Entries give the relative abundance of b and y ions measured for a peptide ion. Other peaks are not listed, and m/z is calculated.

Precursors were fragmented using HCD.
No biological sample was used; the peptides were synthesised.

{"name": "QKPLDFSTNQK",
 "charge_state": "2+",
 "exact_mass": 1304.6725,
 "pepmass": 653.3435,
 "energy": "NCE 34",
 "productMz": [147.113,257.161,275.171,389.214,490.262,516.261,525.267,577.294,589.314,724.362,839.389,952.473,1031.516,1049.526],
 "ab": [10.7,6.2,5.0,13.0,13.2,1.3,19.1,22.5,4.6,26.9,30.7,14.1,8.1,100.0],
 "assignment": ["y1","b2","y2","y3","y4","b9++","y9++","y5","y10++","y6","y7","y8","b9","y9"]}

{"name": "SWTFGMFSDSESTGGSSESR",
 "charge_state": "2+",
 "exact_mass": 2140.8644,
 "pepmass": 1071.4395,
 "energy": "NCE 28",
 "productMz": [175.119,262.151,274.119,375.166,391.194,478.226,565.258,579.256,622.279,679.301,710.297,780.348,810.826,867.380,884.360,934.884,996.423,1083.455,1198.482,1285.514,1432.582,1563.623,1620.644,1767.713],
 "ab": [12.5,18.0,38.6,29.2,4.7,13.6,9.4,13.8,10.9,42.5,11.0,29.2,3.5,45.1,27.8,17.0,19.3,46.1,40.5,100.0,66.4,11.8,27.6,5.0],
 "assignment": ["y1","y2","b2","b3","y3","y4","y5","b5","y6","y7","b6","y8","y16++","y9","y17++","y18++","y10","y11","y12","y13","y14","y15","y16","y17"]}

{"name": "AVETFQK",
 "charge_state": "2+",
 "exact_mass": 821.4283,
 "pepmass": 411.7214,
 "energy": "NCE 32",
 "productMz": [147.113,171.113,275.171,300.155,376.203,401.203,422.240,523.287,652.330,751.398],
 "ab": [18.7,55.6,31.7,2.3,0.9,0.8,33.1,38.5,100.0,10.6],
 "assignment": ["y1","b2","y2","b3","y6++","b4","y3","y4","y5","y6"]}